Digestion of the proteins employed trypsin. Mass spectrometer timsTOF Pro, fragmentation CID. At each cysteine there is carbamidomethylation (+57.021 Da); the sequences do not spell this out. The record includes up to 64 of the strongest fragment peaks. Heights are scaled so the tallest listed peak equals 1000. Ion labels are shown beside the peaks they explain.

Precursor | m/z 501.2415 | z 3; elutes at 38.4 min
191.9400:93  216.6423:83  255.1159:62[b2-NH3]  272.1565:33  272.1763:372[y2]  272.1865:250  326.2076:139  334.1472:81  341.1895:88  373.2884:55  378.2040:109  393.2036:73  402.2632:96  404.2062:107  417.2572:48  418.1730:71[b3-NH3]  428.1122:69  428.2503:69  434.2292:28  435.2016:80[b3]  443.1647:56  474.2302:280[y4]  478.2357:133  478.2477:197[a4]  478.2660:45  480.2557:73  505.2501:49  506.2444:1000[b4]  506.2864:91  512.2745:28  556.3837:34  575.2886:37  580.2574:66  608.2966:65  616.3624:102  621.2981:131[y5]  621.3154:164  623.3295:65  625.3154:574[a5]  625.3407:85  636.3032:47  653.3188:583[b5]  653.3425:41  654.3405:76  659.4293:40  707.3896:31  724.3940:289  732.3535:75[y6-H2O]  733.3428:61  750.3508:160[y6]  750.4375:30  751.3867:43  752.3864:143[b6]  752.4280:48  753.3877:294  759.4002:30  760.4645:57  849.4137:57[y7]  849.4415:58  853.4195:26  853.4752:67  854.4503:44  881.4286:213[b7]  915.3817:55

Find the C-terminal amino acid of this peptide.
R, that is, arginine.

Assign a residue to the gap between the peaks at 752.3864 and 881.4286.
Difference 129.0422, in line with glutamate (E) (residue mass 129.0426).

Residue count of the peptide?
It contains 12 residues.

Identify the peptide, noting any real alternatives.
RDYAFVEFSDPR (near certain)

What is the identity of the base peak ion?
m/z 506.2444 is labelled b4, which refers to the first 4 residues (RDYA), charge 1+.

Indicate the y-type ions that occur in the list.
y2, y4, y5, y6 and y7.

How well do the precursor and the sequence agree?
m/z (calc) = 501.2405; error = +1.9 ppm.

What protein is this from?
Serine/arginine-rich splicing factor RS2Z32 (RS2Z32, Q9FYB7), residues 44 to 55; the same sequence is also encoded elsewhere (other genes: 2).